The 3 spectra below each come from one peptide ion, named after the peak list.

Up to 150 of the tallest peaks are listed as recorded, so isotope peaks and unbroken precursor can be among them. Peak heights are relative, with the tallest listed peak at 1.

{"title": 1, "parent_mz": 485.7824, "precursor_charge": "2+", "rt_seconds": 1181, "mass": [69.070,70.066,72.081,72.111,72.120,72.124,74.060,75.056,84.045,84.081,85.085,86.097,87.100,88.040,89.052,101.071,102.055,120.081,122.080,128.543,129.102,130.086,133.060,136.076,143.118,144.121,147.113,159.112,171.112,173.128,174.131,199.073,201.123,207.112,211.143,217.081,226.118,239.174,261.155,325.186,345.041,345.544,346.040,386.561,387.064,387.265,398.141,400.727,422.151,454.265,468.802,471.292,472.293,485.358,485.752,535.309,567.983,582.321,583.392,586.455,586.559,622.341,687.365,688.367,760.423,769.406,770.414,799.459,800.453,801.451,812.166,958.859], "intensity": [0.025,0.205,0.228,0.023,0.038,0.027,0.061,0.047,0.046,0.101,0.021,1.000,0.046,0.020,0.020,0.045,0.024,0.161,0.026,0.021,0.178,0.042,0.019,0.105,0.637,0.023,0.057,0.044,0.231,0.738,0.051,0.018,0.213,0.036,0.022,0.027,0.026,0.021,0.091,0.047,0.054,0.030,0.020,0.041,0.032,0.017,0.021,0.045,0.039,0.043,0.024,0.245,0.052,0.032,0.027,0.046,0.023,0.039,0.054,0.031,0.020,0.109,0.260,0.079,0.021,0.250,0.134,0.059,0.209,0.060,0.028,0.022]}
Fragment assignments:
ion	m/z
y1 +K	147.113
y2 +N	261.155
y4 +PL	471.292
y6 +SE	687.365
y7 +I	800.453
y7²⁺	400.727
b2 +GI	171.112
y1-H2O	129.102
y1-NH3	130.086
y4-NH3	454.265
y5-H2O	582.321
a2	143.118
int IS-CO	173.128
int IS	201.123
int PL	211.143
int SE	217.081
int PLN	325.186
imm. P	70.066
imm. E-H2O	84.045
imm. K-NH3	84.081
imm. L/I	86.097
imm. E	102.055
imm. K-NH3 iso1	85.085
imm. L/I iso1	87.100
a2 iso1	144.121
int IS-CO iso1	174.131
y4 iso1	472.293
y6 iso1	688.367
y7 iso1	801.451
Peptide call: GIISEPLNK
Confidence: 95%
Lower-ranked matches: none close

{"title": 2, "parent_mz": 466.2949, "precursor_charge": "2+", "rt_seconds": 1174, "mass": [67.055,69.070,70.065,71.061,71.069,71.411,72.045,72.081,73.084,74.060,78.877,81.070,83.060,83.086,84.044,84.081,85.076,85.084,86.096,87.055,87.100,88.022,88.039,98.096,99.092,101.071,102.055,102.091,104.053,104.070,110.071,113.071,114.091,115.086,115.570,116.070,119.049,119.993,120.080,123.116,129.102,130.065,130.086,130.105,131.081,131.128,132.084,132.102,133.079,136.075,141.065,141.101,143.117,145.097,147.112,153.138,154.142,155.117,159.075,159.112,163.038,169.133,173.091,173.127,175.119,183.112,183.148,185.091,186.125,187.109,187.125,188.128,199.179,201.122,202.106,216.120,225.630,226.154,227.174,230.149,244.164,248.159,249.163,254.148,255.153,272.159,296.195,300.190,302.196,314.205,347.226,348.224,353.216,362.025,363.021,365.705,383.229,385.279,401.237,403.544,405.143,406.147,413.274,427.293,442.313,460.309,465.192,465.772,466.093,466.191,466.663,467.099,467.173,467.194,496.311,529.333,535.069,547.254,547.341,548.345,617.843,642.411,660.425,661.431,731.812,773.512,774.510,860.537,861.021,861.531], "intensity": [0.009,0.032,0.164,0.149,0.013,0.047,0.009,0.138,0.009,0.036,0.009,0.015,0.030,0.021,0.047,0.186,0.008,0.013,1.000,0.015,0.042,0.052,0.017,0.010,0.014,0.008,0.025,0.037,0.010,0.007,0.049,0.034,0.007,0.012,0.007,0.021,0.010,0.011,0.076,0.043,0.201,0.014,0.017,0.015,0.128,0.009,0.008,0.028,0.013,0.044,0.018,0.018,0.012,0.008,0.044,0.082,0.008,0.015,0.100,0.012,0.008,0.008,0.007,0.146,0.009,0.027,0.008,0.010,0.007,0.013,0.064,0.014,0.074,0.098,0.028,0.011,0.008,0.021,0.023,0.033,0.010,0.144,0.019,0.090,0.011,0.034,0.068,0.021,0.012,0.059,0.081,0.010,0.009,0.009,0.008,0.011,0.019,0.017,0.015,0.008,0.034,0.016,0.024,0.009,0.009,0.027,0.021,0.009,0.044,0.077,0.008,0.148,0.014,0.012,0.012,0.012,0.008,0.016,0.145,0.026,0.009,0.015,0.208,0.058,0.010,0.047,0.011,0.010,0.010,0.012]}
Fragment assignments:
ion	m/z
y1 +K	147.112
y2 +T	248.159
y3 +V	347.226
y4 +L	460.309
y5 +S	547.341
y6 +L	660.425
y7 +I	773.512
y8 +S	860.537
b2 +AS	159.075
b3 +I	272.159
y1-H2O	129.102
y1-NH3	130.086
y2-H2O	230.149
y5-H2O	529.333
y6-H2O	642.411
b2-H2O	141.065
b3-H2O	254.148
a2	131.081
a3	244.164
int SI-CO	173.127
int SI-H2O	183.112
int IL-CO	199.179
int SI	201.122
int IL	227.174
int SIL-H2O	296.195
int SLV	300.190
int SIL	314.205
int SILS	401.237
int LSLV	413.274
imm. V	72.081
imm. T	74.060
imm. K-NH3	84.081
imm. L/I	86.096
imm. V iso1	73.084
imm. K-NH3 iso1	85.084
imm. L/I iso1	87.100
y1-H2O iso1	130.105
a2 iso1	132.084
y2 iso1	249.163
b3-H2O iso1	255.153
y5 iso1	548.345
y6 iso1	661.431
y7 iso1	774.510
Peptide call: ASILSLVTK
Confidence: 99%
Lower-ranked matches: none close

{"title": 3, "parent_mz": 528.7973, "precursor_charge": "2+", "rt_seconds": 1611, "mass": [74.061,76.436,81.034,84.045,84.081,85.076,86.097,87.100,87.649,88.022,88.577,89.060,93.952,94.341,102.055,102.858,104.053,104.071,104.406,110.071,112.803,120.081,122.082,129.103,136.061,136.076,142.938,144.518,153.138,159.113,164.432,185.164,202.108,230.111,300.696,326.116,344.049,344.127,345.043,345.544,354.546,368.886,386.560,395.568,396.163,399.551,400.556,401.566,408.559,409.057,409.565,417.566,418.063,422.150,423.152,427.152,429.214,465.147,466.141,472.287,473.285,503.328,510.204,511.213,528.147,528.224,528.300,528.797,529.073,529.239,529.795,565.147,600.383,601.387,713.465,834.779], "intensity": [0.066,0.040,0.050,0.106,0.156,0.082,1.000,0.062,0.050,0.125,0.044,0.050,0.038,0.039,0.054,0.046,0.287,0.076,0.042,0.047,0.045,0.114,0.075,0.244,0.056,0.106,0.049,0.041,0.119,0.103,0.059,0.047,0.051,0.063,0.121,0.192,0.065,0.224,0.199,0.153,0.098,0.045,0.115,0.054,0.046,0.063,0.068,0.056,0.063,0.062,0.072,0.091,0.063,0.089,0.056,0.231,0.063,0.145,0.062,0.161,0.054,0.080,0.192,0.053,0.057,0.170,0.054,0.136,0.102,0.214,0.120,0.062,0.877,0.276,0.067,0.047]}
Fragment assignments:
ion	m/z
y4	503.328
y5 +P	600.383
y5²⁺	300.696
y6 +L	713.465
b3 +[Gln->pyro-Glu]-QTM	344.127
y1-H2O	129.103
b3-H2O	326.116
a1	84.045
precursor²⁺	528.797
int MLPS	429.214
imm. T	74.061
imm. K-NH3	84.081
imm. L/I	86.097
imm. M	104.053
imm. L/I iso1	87.100
y5 iso1	601.387
Peptide call: [Gln->pyro-Glu]-QTMLPSIRK
Confidence: 90%
Lower-ranked matches: none close

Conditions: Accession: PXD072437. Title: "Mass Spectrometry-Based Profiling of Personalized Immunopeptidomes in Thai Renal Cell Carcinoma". Taxonomy: Homo sapiens. Digestion enzyme: none used. Acquisition instrument: Q Exactive HF.